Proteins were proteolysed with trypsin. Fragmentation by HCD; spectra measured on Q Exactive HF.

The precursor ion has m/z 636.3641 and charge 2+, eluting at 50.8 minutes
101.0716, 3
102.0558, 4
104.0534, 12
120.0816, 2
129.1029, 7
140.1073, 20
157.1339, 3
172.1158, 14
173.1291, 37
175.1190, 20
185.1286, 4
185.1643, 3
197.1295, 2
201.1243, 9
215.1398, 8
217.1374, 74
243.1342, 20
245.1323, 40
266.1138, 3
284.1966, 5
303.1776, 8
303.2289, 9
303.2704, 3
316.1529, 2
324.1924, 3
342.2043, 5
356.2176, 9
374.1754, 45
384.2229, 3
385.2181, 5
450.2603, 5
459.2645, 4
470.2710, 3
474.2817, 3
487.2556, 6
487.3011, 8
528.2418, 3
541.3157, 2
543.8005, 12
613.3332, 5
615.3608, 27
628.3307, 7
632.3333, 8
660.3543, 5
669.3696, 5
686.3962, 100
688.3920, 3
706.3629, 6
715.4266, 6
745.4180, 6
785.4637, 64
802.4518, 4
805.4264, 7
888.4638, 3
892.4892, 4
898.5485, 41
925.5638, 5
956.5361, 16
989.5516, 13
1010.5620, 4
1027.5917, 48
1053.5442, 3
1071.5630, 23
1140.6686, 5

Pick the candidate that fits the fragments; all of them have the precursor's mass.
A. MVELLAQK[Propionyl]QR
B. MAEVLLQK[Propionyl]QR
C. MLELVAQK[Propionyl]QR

Pick C, MLELVAQK[Propionyl]QR. A count of matched b and y ions gives 6 for A, 5 for B and 12 for C.

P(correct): 0.90
Fragment matches: 101.07 -> immonium Q; 102.06 -> immonium E; 104.05 -> immonium M; 175.12 -> y1; 215.14 -> internal-LE-CO; 217.14 -> a2; 243.13 -> internal-LE; 245.13 -> b2; 284.20 -> internal-LVA; 303.18 -> y2; 324.19 -> internal-ELV-H2O; 342.20 -> internal-ELV; 356.22 -> internal-LEL; 374.18 -> b3; 384.22 -> internal-AQK[Propionyl]; 459.26 -> a4; 470.27 -> y3-NH3; 487.26 -> b4; 487.30 -> y3; 615.36 -> y4; 669.37 -> y5-NH3; 686.40 -> y5; 785.46 -> y6; 898.55 -> y7; 1010.56 -> y8-NH3; 1027.59 -> y8; 1140.67 -> y9